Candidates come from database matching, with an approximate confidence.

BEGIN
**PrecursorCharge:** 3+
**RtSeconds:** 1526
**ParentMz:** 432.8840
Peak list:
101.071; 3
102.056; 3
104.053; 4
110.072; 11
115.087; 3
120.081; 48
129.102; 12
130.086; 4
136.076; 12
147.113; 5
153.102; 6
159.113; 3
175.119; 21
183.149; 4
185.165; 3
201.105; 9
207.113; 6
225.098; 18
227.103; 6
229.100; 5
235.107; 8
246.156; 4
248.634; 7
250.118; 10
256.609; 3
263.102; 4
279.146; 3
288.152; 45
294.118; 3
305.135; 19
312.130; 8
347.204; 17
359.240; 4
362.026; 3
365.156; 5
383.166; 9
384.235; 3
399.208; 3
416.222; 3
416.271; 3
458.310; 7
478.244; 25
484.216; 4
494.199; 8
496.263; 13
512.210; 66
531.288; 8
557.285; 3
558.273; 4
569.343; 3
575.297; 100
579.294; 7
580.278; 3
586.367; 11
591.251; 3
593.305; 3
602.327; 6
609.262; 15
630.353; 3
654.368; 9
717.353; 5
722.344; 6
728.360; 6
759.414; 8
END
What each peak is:
y1 +R: 175.119
y2 +A: 246.156
y3 +T: 347.204
y4 +M: 478.244
y5 +P: 575.297
y5²⁺: 288.152
b2 +SH: 225.098
b3 +S: 312.130
b4 +A: 383.166
b5 +E: 512.210
b5²⁺: 256.609
b6 +P: 609.262
b6²⁺: 305.135
b7 +L: 722.344
y5-H2O: 557.285
y5-NH3: 558.273
y5-H2O²⁺: 279.146
b3-H2O: 294.118
b4-H2O: 365.156
b5-H2O: 494.199
b6-H2O: 591.251
a5: 484.216
internal-PM-CO: 201.105
internal-EP: 227.103
internal-PM: 229.100
imm. E: 102.056
imm. M: 104.053
imm. H: 110.072
Assignment: SHSAEPLPMTAR 0.99
Mods: none
Monoisotopic mass: 1295.6292 Da
Backbone bonds with an ion: 10 of 11
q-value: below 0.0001
Organism: Paracoccus denitrificans
Residues whose order the peaks leave open: S1-H2

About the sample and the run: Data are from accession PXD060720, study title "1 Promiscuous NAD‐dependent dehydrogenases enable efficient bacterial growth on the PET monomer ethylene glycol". The sample analysed here came from Paracoccus denitrificans SD1. The sample: material: cells. Digested with trypsin. Fragmentation: HCD; instrument: Orbitrap Exploris 480.